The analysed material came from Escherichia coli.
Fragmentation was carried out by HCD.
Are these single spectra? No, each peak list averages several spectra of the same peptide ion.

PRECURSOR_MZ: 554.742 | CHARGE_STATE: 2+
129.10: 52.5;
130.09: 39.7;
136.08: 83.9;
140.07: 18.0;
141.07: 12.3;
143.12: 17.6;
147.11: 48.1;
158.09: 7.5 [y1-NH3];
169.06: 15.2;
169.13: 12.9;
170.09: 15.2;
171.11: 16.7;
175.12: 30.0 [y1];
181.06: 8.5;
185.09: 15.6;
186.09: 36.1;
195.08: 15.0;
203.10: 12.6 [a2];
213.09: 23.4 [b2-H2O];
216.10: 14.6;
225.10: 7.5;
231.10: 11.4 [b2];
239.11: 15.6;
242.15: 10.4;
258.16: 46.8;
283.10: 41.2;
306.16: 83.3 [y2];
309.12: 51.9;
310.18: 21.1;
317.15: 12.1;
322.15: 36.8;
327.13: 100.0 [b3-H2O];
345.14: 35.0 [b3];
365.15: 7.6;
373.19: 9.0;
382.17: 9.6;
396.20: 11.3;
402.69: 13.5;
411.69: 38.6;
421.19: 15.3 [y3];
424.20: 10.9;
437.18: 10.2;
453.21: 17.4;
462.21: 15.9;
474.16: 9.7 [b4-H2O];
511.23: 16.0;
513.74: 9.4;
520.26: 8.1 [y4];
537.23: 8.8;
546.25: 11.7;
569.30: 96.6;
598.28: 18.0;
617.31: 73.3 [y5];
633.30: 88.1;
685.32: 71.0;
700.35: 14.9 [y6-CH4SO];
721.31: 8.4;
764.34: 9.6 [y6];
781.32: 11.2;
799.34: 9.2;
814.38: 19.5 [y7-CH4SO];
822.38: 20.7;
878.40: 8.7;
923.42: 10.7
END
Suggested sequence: ETNM[Oxidation]PVDMR
How sure: 0.80
Alternative assignments: ETNMPVDM[Oxidation]R 0.20